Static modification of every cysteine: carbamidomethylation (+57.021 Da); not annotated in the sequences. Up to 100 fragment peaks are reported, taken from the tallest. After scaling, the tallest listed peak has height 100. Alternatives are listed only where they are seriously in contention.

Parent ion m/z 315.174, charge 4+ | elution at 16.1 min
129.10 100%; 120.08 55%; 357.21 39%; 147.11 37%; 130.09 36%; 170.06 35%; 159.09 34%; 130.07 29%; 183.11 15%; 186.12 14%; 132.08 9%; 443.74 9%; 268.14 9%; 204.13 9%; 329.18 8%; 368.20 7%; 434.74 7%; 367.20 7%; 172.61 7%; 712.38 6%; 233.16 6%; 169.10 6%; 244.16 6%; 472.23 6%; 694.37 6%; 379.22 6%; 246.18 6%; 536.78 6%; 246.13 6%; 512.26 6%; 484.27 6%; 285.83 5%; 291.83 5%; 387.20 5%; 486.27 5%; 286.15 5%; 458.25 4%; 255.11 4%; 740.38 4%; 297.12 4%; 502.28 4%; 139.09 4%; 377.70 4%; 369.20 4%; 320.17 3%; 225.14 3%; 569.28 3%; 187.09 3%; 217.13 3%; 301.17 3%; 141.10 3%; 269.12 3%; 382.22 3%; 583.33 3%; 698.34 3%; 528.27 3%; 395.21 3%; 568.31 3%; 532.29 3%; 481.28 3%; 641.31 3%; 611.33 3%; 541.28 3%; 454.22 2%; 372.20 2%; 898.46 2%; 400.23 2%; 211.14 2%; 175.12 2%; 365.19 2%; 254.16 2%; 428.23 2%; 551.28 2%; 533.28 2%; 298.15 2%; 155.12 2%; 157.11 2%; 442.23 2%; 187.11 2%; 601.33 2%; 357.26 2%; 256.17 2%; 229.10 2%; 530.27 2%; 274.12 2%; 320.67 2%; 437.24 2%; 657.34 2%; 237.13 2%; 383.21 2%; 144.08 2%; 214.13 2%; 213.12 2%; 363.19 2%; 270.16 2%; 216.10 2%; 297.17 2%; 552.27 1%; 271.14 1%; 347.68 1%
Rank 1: GKWERPFE[-18.0106]VK
Probability correct: 90%
Not ruled out: -
Formula: C60H88N16O14
Monoisotopic mass: 1256.6666 Da
Explained intensity: 59%
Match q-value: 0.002
From protein: Alpha-1-antitrypsin (SERPINA1, P01009)
Protein positions: 216-225
Taxon: Homo sapiens
Order not fixed by the main ion series: G1-K2
Ion assignments: 120.08 = immonium F, 129.10 = y1-H2O, 130.09 = y1-NH3, 147.11 = y1, 159.09 = immonium W, 169.10 = b2-NH3, 186.12 = b2, 246.18 = y2, 254.16 = int. RP, 268.14 = int. ER-H2O, 286.15 = int. ER, 301.17 = y5²⁺, 320.17 = b5-H2O²⁺, 320.67 = b5-NH3²⁺, 329.18 = b5²⁺, 357.21 = y3, 372.20 = b3, 377.70 = b6²⁺, 379.22 = y6²⁺, 434.74 = y7-H2O²⁺, 442.23 = b7-H2O²⁺, 443.74 = y7²⁺, 454.22 = int. WER-H2O, 472.23 = int. WER, 486.27 = y4-H2O, 512.26 = int. RPFE[-18.0106], 528.27 = y8-NH3²⁺, 530.27 = int. ERPF, 536.78 = y8²⁺, 569.28 = int. WERP, 601.33 = y5, 657.34 = b5

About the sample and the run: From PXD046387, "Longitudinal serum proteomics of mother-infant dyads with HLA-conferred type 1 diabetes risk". The analysed material came from Homo sapiens. Experimental condition: material: serum; clinical group: HLA-conferred type 1 diabetes risk; time: time of delivery. Proteolysis: trypsin. Run on Q Exactive HF, fragmented with HCD.